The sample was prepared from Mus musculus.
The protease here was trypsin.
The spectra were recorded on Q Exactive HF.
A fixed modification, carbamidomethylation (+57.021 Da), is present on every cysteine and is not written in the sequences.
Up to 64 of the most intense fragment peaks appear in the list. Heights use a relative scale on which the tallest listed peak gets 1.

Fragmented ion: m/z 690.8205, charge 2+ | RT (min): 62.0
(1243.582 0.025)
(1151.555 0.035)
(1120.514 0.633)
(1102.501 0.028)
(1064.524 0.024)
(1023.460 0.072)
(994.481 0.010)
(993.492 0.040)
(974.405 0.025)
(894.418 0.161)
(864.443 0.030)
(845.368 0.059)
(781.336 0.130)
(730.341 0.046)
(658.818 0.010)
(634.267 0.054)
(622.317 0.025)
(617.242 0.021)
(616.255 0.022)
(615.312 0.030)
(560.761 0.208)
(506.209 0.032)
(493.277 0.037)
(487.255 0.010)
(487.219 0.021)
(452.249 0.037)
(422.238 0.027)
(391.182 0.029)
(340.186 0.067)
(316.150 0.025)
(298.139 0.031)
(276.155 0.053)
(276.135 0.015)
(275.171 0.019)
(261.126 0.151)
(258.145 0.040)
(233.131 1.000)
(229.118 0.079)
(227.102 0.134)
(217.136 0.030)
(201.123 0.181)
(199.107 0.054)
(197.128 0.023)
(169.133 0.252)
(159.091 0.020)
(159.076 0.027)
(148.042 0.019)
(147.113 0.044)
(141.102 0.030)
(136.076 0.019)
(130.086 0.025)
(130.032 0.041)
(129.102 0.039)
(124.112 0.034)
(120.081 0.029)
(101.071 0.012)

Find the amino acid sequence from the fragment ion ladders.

The precursor, m/z 690.8205 with charge state 2+, has neutral mass 1379.626 Da.

y series (read from the C-terminus; start 19.018, water plus a proton):
y1 147.113: +128.095 = K
y2 276.155: +129.042 = E
y3 391.182: +115.027 = D
y4 506.209: +115.027 = D
y5 634.267: +128.058 = Q
y6 781.336: +147.069 = F
y7 894.418: +113.082 = L/I
y8 1023.460: +129.042 = E
y9 1120.514: +97.054 = P
Gap between the last y ion and the whole peptide (MH+): 260.12 = a gap that may be L/I + M(+15.99), or P + Y (this step gives no order)

We read the b series from the N-terminus, starting from a proton (1.007):
b2 261.126: +260.119 = a gap that may be L/I + M(+15.99), or P + Y (this step gives no order)
b4 487.219: +226.093 = a gap that may be E + P (this step gives no order)

Result: [gap 260.119]PELFQDDEK, incomplete where a mass is shown. L = Leu or Ile.

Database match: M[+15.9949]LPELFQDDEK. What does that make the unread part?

260.119 Da is M[+15.9949]L, whose residues add up to 260.119.
Calculated mass 1379.628 Da; observed 1379.626 Da.

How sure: 99%
Marked peaks:
m/z 233.131: a(2)
m/z 1120.514: y(9)
m/z 560.761: y(9)++
m/z 894.418: y(7)
m/z 261.126: b(2)
m/z 227.102: int PE
m/z 781.336: y(6)
m/z 1023.460: y(8)
m/z 340.186: int LPE
m/z 199.107: int PE-CO
m/z 634.267: y(5)
m/z 276.155: y(2)
m/z 730.341: int PELFQD
m/z 147.113: y(1)
m/z 258.145: y(2)-H2O
m/z 129.102: y(1)-H2O
m/z 506.209: y(4)
m/z 615.312: int PELFQ
m/z 391.182: y(3)
m/z 120.081: imm. F
m/z 1102.501: y(9)-H2O
m/z 130.086: y(1)-NH3
m/z 197.128: b(2)-CH4SO
m/z 616.255: y(5)-H2O
m/z 487.219: b(4)
m/z 617.242: y(5)-NH3
m/z 276.135: int FQ
m/z 101.071: imm. Q
m/z 658.818: parent-CH4SO++
m/z 487.255: int PELF